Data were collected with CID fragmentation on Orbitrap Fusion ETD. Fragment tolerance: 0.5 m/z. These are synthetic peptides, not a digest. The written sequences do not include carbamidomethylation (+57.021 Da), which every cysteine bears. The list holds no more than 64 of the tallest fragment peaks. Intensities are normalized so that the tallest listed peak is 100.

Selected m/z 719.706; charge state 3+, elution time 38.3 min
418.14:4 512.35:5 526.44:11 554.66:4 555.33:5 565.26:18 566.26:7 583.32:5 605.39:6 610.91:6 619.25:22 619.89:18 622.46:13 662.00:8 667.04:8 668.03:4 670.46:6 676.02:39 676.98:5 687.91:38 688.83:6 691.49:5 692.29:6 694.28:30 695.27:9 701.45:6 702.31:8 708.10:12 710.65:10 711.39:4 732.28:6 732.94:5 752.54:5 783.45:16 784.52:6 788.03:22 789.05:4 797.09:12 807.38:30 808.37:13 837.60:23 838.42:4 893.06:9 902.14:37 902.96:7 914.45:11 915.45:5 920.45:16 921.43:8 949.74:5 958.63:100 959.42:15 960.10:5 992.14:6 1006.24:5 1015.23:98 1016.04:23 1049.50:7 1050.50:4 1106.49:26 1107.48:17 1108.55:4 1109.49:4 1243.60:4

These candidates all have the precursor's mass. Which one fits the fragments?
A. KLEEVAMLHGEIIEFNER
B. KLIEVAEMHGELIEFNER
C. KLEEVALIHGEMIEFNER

B (KLIEVAEMHGELIEFNER). Matched b and y fragment ions: 21 for A, 27 for B and 13 for C.

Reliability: firm
Identified fragments: y3 (418.14), y4 (565.26), y5 (694.28), y6 (807.38), y7 (920.45), y8 (1049.50), y9 (1106.49), y10 (1243.60), y10++ (622.46), y11++ (687.91), y12++ (752.54), y14++ (837.60), y15++ (902.14), y16++ (958.63), y17++ (1015.23), b5 (583.32), b7 (783.45), b8 (914.45), b9++ (526.44), b11++ (619.25), b12++ (676.02), b13++ (732.28), b14++ (797.09), b17++ (992.14), y15-H2O++ (893.06), y13++ or b14-H2O++ (788.03), y5 13C (695.27), b7 13C (784.52), y6 13C (808.37), b8 13C (915.45), y7 13C (921.43), y8 13C (1050.50), y9 13C (1107.48)